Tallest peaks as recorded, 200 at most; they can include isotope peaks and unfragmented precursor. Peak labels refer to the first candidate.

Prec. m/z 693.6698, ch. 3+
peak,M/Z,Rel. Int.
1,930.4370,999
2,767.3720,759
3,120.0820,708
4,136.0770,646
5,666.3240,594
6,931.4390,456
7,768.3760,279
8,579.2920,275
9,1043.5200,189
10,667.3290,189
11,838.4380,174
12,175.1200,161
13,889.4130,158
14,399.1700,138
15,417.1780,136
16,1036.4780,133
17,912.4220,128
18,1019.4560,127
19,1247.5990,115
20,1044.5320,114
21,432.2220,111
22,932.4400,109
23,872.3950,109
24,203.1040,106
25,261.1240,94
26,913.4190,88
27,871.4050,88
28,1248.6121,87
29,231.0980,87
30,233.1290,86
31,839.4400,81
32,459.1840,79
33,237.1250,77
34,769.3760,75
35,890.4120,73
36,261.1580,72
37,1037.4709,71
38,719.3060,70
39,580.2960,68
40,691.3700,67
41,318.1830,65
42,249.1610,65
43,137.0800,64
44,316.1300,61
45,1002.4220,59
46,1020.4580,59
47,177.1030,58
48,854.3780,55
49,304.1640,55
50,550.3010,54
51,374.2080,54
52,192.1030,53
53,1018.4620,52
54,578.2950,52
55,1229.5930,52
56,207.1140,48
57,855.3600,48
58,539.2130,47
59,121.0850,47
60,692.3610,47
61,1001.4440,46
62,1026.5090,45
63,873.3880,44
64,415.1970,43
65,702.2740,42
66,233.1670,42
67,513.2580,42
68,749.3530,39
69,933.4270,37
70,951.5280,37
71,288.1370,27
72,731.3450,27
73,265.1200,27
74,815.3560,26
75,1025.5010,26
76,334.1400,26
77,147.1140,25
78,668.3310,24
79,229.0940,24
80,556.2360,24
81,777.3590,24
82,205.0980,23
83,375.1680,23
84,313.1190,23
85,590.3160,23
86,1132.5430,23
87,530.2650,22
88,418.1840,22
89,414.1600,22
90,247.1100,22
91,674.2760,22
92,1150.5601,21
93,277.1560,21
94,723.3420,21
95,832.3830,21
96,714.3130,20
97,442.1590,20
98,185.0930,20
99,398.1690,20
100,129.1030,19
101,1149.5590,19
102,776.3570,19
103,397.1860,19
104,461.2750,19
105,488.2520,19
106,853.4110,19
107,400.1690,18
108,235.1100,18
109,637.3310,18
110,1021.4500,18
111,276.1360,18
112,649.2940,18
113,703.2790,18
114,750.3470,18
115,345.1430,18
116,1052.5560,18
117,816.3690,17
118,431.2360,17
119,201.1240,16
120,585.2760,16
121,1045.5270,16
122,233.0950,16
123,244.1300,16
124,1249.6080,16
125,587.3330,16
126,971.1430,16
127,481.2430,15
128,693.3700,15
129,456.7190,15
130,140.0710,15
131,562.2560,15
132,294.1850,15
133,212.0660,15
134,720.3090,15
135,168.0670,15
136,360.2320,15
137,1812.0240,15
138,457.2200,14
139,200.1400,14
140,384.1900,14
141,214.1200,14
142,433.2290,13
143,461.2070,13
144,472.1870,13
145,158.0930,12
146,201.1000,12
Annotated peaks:
immonium F 120.0820
immonium F iso1 121.0850
immonium Y 136.0770
immonium Y iso1 137.0800
y(1)-NH3 158.0930
y(1) 175.1200
internal GF-CO 177.1030
internal NN-CO 201.1000
a(2) 203.1040
internal GF 205.0980
internal SF-CO 207.1140
internal NN 229.0940
b(2) 231.0980
internal PY-CO 233.1290
internal SF 235.1100
internal YT-CO 237.1250
internal YT-H2O 247.1100
internal YL-CO 249.1610
internal PY 261.1240
internal YT 265.1200
internal FQ 276.1360
internal YL 277.1560
y(2) 304.1640
internal LGF 318.1830
b(3) 345.1430
internal PYL 374.2080
internal NPY 375.1680
y(6)^2+ 384.1900
y(3)-NH3 415.1970
y(3) 432.2220
y(3) iso1 433.2290
b(4)-NH3 442.1590
y(7)-H2O^2+ 456.7190
y(7)-H2O^2+ iso1 457.2200
b(4) 459.1840
internal YLGF 481.2430
internal NPYL 488.2520
y(8)-H2O^2+ 513.2580
b(5)-NH3 539.2130
b(5) 556.2360
y(4)-NH3 562.2560
y(4) 579.2920
y(4) iso1 580.2960
y(5)-NH3 649.2940
y(5) 666.3240
y(5) iso1 667.3290
y(5) iso2 668.3310
b(6)-NH3 702.2740
b(6)-NH3 iso1 703.2790
b(6) 719.3060
b(6) iso1 720.3090
y(6)-H2O 749.3530
y(6)-NH3 750.3470
y(6) 767.3720
y(6) iso1 768.3760
y(6) iso2 769.3760
b(7)-NH3 815.3560
b(7) 832.3830
b(8)-H2O 871.4050
b(8)-NH3 872.3950
b(8) 889.4130
b(8) iso1 890.4120
y(7)-H2O 912.4220
y(7)-H2O iso1 913.4190
y(7) 930.4370
y(7) iso1 931.4390
y(7) iso2 932.4400
b(9)-H2O 1018.4620
b(9)-NH3 1019.4560
b(9)-NH3 iso1 1020.4580
y(8)-H2O 1025.5010
y(8)-NH3 1026.5090
b(9) 1036.4780
y(8) 1043.5200
y(8) iso1 1044.5320
y(8) iso2 1045.5270
b(10)-NH3 1132.5430
b(10) 1149.5590
b(10) iso1 1150.5601
y(10)-H2O 1229.5930
y(10) 1247.5990
y(10) iso1 1248.6121
y(10) iso2 1249.6080
Candidate peptides:
#1 TENNPYLGFIYTSFQER - 99%
Mods: none
Monoisotopic mass: 2077.9745 Da
Intensity explained: 80%
Bonds covered: 15 of 16
Observed mass: 2077.988 Da
Residues whose order the peaks leave open: T1-E2

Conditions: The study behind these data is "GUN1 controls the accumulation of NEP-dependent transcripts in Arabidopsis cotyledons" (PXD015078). This sample is of Arabidopsis thaliana origin. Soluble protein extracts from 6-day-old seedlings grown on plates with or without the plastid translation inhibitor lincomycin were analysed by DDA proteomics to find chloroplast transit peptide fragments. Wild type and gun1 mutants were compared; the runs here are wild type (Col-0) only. The sample: strain: Col-0; genotype: wild type; material: seedlings (cotyledons); treatment: lincomycin; time: 6 days after sowing; extract: soluble protein fraction. Digestion of the proteins employed trypsin. Spectrometer: Q Exactive.